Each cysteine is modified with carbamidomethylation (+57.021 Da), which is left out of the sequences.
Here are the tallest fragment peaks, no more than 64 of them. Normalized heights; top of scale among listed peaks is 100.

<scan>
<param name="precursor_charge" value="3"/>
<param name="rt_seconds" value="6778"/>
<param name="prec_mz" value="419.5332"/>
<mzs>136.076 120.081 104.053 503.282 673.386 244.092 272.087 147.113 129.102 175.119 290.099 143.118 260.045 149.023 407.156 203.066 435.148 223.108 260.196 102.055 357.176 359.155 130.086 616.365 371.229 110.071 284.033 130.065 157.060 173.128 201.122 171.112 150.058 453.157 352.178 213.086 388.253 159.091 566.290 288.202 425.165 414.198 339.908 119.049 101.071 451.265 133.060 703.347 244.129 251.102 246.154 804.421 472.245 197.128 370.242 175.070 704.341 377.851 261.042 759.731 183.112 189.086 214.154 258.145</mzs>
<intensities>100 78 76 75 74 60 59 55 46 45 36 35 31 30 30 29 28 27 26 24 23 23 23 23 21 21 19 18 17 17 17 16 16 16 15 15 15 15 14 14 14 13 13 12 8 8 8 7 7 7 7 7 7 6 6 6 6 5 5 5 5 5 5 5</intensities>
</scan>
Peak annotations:
- 147.113: y1 +K
- 260.196: y2 +I
- 388.253: y3 +Q
- 503.282: y4 +D
- 616.365: y5 +L
- 673.386: y6 +G
- 804.421: y7 +M
- 352.178: y9+++ +SY
- 203.066: b2 +SD
- 290.099: b3 +S
- 453.157: b4 +Y
- 129.102: y1-H2O
- 130.086: y1-NH3
- 370.242: y3-H2O
- 371.229: y3-NH3
- 272.087: b3-H2O
- 435.148: b4-H2O
- 175.070: a2
- 425.165: a4
- 143.118: internal-GL-CO
- 171.112: internal-GL
- 223.108: internal-SY-CO
- 244.092: internal-DQ
- 251.102: internal-SY
- 357.176: internal-LDQ
- 414.198: internal-GLDQ
- 101.071: imm Q
- 104.053: imm M
- 136.076: imm Y
Peptide matches:
1. SDSYMGLDQIK - confident
PTMs: none; Formula: C53H85N13O20S; Calculated mass: 1255.5755 Da; Explained intensity: 63%; Bond coverage: 9 of 10; Neutral mass: 1255.578 Da; Order not shown by the fragments: S1-D2

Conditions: Derived from Homo sapiens. Sample conditions: material: colorectal tissue, microdissected cells (FFPE); clinical group: normal mucosa. Peptides were produced with trypsin as the protease. MS2 fragmentation method: HCD.